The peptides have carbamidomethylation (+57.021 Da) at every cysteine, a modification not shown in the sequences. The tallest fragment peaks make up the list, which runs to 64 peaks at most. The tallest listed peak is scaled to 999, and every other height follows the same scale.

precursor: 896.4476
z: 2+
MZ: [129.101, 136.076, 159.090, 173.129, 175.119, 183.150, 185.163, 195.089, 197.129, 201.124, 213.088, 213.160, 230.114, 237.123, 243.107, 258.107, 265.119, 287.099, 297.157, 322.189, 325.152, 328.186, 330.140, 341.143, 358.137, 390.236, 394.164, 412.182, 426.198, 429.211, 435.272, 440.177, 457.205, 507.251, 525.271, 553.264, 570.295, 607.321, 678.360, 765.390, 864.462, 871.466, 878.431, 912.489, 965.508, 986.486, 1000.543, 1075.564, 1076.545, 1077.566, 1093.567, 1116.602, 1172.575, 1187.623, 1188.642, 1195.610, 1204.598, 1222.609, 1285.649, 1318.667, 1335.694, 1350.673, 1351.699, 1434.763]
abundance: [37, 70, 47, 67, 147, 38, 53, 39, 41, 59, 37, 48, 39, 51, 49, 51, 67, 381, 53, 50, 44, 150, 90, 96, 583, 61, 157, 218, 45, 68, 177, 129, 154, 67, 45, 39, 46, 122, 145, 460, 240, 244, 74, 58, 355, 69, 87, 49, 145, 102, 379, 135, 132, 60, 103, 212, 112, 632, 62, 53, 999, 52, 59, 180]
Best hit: DGNAVLEQTVSAGDIFR
P(correct): 99%
Alternatives: -
Theoretical neutral mass: 1790.8799 Da
Error: +0.4 ppm
Explained intensity: 67%
Backbone bonds with an ion: 13 of 16
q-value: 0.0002
From protein: Isocitrate dehydrogenase [NADP] (icd2, A0ABY3ZAJ5)
Organism: Streptomyces rimosus
Precursor neutral mass: 1790.881 Da
Residues the ladder does not order: D1-N3, G13-D14
Marked peaks: 173.129: int(TV-CO) | 175.119: y1 | 201.124: int(TV) | 213.160: int(VL) | 230.114: int(QT) | 243.107: int(GNA) | 287.099: b3 | 322.189: y2 | 330.140: a4 | 358.137: b4 | 429.211: a5 | 435.272: y3 | 440.177: b5-NH3 | 457.205: b5 | 553.264: b6-NH3 | 570.295: b6 | 607.321: y5 | 678.360: y6 | 765.390: y7 | 864.462: y8 | 965.508: y9 | 1075.564: y10-H2O | 1076.545: y10-NH3 | 1093.567: y10 | 1204.598: y11-H2O | 1222.609: y11 | 1318.667: y12-NH3 | 1335.694: y12 | 1434.763: y13

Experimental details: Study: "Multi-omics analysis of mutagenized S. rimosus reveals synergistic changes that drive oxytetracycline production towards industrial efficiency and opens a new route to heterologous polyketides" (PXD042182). The origin of the sample is Streptomyces rimosus subsp. rimosus. Conditions of this sample: material: cells. The proteins underwent trypsin digestion. Analysis was carried out on Q Exactive HF. These are deconvoluted peaks, so an ion of higher charge, the precursor included, can appear at its 1+ m/z.